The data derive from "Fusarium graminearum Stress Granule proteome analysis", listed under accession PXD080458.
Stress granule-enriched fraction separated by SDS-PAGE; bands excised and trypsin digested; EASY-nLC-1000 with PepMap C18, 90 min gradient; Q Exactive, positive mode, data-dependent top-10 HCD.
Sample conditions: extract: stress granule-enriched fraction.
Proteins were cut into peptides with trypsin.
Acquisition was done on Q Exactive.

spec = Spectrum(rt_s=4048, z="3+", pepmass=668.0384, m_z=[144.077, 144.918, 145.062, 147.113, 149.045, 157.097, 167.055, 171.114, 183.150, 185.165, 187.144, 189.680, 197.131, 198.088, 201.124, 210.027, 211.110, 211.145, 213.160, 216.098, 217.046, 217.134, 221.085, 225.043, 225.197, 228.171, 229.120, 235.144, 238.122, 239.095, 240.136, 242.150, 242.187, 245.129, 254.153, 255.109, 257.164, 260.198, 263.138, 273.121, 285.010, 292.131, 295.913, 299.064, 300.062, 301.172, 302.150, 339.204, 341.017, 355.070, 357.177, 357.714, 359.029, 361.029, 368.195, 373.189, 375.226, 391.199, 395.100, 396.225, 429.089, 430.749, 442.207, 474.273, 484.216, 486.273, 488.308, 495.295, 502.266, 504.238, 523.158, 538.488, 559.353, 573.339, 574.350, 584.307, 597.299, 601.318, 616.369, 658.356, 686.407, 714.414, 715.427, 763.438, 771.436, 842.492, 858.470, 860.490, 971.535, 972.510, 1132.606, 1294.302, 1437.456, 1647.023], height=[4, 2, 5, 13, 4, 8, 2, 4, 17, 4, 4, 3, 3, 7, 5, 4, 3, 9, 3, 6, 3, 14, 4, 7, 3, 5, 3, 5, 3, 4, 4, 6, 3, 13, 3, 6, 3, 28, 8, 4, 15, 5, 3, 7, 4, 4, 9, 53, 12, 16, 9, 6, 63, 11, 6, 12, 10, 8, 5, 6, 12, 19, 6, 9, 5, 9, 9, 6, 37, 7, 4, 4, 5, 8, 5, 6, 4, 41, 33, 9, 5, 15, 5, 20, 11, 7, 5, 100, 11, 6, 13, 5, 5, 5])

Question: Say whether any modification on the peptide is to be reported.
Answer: No modification to report.

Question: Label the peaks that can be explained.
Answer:
ion	m/z
y1 +K	147.113
y2 +I	260.198
y3 +D	375.226
y4 +L	488.308
y5 +A	559.353
y6 +G	616.369
y7 +F	763.438
y8 +P	860.490
y8++	430.749
y11 +GSQ	1132.606
b2 +GV	157.097
b3 +P	254.153
b5 +LQ	495.295
b6 +Y	658.356
y2-H2O	242.187
internal GAL	242.150
internal GSQ-H2O	255.109
internal GSQ	273.121
internal PFG	302.150
internal PLQ	339.204
internal GALD	357.177
internal QPF	373.189
internal QYV	391.199
internal PFGAL	486.273
internal PLQY	502.266

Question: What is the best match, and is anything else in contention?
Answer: {"GVPLQYVLGSQPFGALDIK": 0.99}

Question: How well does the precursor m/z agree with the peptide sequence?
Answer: m/z calculated: 668.0384. Resulting error: -0.1 ppm.

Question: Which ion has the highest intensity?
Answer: The m/z 860.490 peak is y8, meaning the last 8 residues (PFGALDIK), charge 1+.

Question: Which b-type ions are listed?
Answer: b2, b3, b5 and b6.